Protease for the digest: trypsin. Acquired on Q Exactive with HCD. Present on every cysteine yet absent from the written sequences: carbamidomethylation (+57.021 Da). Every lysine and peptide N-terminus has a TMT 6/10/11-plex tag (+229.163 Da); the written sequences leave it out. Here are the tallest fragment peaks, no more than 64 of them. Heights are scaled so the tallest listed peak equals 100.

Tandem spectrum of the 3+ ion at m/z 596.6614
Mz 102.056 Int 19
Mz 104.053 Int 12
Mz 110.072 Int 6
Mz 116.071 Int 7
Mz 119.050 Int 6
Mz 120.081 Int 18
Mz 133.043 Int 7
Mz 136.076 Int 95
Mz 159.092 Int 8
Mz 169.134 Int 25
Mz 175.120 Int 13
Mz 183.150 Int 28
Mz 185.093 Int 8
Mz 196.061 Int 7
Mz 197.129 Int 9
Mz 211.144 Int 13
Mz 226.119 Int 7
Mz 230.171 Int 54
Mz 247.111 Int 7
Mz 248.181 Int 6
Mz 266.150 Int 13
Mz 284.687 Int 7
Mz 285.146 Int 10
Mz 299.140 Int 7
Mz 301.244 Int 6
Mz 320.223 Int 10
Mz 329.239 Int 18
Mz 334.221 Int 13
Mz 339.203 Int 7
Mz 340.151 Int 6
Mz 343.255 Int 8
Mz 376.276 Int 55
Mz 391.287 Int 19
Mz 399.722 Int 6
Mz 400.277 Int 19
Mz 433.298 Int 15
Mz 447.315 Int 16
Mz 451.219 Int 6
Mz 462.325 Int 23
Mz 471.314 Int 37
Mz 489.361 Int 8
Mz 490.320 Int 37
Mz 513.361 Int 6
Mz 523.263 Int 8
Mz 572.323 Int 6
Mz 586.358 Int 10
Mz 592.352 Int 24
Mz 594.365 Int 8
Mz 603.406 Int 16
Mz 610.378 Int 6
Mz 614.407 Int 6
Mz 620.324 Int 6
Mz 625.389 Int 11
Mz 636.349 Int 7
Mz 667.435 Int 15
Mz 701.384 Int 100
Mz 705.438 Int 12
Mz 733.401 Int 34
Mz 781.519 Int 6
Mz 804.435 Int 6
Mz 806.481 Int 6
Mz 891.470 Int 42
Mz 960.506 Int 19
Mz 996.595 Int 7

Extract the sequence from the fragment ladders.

Neutral precursor mass: 1786.962 Da, from m/z 596.6614 at charge 3+.

Reading from the C-terminal end, the y series starts at water plus a proton (19.018):
y1 175.120: +156.102 = R
y(n) 523.263: +348.143 = a gap, left open
y(n) 636.349: +113.086 = L/I
y(n) 733.401: +97.052 = P
y(n) 804.435: +71.034 = A
y(n) 891.470: +87.035 = S
Final y -> MH+: 896.50 = a gap, left open

With a proton (1.007) as the starting point, the b ladder from the N-terminus reads:
b1 329.239: +328.232 = V with the terminal +229.16
b2 400.277: +71.038 = A
b3 586.358: +186.081 = W
b4 701.384: +115.026 = D

Joining the ladders at b 701.384 and y 891.470: 196.12 = maybe P + V; order not shown

These steps get as far as VAWD[196.12]SAPL[348.143]R, leaving the gaps open. I and L are not distinguished.

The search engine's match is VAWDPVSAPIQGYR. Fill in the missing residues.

Gap 196.12 -> PV (196.121)
Gap 348.143 -> QGY (348.143)
The whole peptide comes to 1786.957 Da, against 1786.962 measured.

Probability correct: 99%
Peak identities: 136.076 [immonium Y]; 159.092 [immonium W]; 175.120 [y1]; 230.171 [tag ion]; 301.244 [a1]; 329.239 [b1]; 339.203 [PIQ internal]; 400.277 [b2]; 523.263 [y4]; 586.358 [b3]; 636.349 [y5]; 701.384 [b4]; 733.401 [y6]; 804.435 [y7]; 891.470 [y8]